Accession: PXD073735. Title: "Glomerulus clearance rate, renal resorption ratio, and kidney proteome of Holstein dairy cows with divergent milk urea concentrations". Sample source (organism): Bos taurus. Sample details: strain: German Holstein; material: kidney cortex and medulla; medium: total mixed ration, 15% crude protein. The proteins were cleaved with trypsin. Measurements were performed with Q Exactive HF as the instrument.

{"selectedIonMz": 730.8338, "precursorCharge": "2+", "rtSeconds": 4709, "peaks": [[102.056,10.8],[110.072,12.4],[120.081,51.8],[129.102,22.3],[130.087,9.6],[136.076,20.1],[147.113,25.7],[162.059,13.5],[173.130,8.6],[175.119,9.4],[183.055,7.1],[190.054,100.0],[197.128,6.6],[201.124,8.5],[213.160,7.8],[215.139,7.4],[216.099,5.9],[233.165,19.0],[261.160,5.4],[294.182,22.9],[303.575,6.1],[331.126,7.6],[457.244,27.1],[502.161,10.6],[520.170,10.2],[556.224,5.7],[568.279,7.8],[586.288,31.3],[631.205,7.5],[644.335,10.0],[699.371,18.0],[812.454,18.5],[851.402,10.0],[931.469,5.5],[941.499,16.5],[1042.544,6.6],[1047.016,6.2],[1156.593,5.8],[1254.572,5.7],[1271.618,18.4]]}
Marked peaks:
y1 147.113
y2 294.182
y3 457.244
y4 586.288
y5 699.371
y6 812.454
y7 941.499
y8 1042.544
y9 1156.593
y10 1271.618
b1 190.054
b4 520.170
y1-18 129.102
y1-17 130.087
y4-18 568.279
b4-18 502.161
b5-18 631.205
a1 162.059
int. NT 216.099
int. DNT 331.126
Imm-E 102.056
Imm-F 120.081
Imm-Y 136.076
Hits: {"(+42.01)-M(+15.99)DNTELIEYFK": "very strong"}
Mods: acetylation on the N-terminus and oxidation on M1
Chemical formula: C65H97N13O23S
Error: -0.7 ppm
Cleavages seen: 10 of 10
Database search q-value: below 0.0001
Protein: Translation initiation factor eIF2B subunit alpha (EIF2B1, Q0IIF2)
Measured neutral mass: 1459.653 Da
Order not fixed by the main ion series: none